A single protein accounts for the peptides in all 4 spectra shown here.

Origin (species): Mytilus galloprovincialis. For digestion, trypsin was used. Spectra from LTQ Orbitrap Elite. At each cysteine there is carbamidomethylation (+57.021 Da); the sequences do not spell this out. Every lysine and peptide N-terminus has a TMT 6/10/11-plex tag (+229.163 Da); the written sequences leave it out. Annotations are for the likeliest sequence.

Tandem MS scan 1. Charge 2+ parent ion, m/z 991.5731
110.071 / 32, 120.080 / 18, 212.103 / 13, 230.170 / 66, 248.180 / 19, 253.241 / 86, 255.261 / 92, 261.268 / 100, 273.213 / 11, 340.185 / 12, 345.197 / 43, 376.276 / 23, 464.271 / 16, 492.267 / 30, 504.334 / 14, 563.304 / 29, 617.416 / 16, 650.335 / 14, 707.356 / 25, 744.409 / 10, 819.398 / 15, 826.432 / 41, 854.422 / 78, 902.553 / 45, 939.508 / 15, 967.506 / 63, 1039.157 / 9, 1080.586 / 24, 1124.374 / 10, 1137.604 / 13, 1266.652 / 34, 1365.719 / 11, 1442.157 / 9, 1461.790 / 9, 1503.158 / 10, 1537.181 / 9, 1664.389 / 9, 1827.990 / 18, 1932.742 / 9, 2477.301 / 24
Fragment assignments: b6 = 854.422, whole tag = 230.170, b7 = 967.506, y6 = 902.553, b1 = 345.197, a6 = 826.432, b10 = 1266.652, b2 = 492.267, b3 = 563.304, b5 = 707.356, b8 = 1080.586, y1 = 376.276, immonium F = 120.080, a2 = 464.271, y3 = 617.416, a7 = 939.508, y2 = 504.334, b4 = 650.335, b9 = 1137.604, b11 = 1365.719
Potential peptides:
  DFASGFLIGEVLQK, confident

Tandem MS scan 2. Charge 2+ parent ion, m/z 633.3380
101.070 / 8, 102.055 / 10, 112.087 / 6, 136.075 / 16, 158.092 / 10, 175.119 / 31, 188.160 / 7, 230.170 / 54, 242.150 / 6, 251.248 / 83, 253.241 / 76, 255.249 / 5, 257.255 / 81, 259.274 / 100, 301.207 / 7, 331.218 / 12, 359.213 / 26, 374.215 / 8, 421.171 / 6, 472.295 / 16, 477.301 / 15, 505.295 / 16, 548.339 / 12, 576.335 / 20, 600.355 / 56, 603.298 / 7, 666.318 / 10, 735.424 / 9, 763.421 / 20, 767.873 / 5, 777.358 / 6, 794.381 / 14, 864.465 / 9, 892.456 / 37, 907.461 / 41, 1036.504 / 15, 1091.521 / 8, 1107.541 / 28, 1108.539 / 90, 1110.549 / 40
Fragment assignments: b3 = 600.355, whole tag = 230.170, y7 = 907.461, b5 = 892.456, y1 = 175.119, b1 = 359.213, b4 = 763.421, immonium Y = 136.075, b2 = 472.295, y6 = 794.381, a1 = 331.218, immonium E = 102.055, y5 = 666.318, y1-NH3 = 158.092, a4 = 735.424, a5 = 864.465, immonium Q = 101.070, y3 = 374.215, y6-NH3 = 777.358, int QYE = 421.171, immonium R-NH3 = 112.087
Potential peptides:
  ELQYEQAR, confident

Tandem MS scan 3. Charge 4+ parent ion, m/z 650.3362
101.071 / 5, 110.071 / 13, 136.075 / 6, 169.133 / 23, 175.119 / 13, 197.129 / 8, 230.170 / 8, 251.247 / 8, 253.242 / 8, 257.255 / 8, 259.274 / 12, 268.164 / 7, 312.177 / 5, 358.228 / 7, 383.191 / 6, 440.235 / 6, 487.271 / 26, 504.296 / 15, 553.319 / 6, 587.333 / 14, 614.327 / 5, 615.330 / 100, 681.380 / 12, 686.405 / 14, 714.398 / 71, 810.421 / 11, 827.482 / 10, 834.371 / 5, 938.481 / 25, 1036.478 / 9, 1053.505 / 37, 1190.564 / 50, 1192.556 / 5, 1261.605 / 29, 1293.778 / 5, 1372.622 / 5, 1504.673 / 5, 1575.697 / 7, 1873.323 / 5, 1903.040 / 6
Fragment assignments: b3 = 615.330, b4 = 714.398, y9 = 1190.564, y8 = 1053.505, y10 = 1261.605, b2 = 487.271, y7 = 938.481, int PV-CO = 169.133, a4 = 686.405, a3 = 587.333, immonium H = 110.071, y1 = 175.119, y5 = 681.380, y6 = 810.421, b5 = 827.482, y8-NH3 = 1036.478, int PV = 197.129, whole tag = 230.170, b1 = 358.228, int PVA = 268.164, y4 = 553.319, int PVAD = 383.191, y3 = 440.235, y12 = 1504.673, y11-NH3 = 1372.622, immonium Q = 101.071, y2 = 312.177
Potential peptides:
  QEQVIPVADQAHDQEQIQHR, confident

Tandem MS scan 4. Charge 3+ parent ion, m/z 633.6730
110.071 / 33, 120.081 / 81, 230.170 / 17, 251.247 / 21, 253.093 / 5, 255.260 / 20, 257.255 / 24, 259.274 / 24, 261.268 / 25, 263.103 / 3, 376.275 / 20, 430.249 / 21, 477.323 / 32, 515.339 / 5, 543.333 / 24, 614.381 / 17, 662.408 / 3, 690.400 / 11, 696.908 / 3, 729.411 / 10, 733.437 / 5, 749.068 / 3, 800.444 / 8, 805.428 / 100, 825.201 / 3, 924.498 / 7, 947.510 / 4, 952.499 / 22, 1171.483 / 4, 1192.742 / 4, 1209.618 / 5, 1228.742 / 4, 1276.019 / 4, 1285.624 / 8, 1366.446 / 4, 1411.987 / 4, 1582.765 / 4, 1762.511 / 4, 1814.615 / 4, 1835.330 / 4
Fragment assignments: b5 = 805.428, immonium F = 120.081, immonium H = 110.071, y2 = 477.323, b3 = 543.333, b6 = 952.499, b2 = 430.249, y1 = 376.275, whole tag = 230.170, y3 = 614.381, b4 = 690.400, y4 = 729.411, y5 = 800.444, b9 = 1285.624, a6 = 924.498, y8 = 1209.618, a3 = 515.339, int DH = 253.093, y6 = 947.510, a4 = 662.408, int FD = 263.103
Potential peptides:
  AELFDFFADHTK, confident

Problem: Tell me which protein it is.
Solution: Sperm flagellar protein 2 (MGAL_10B022787, A0A8B6BJV7).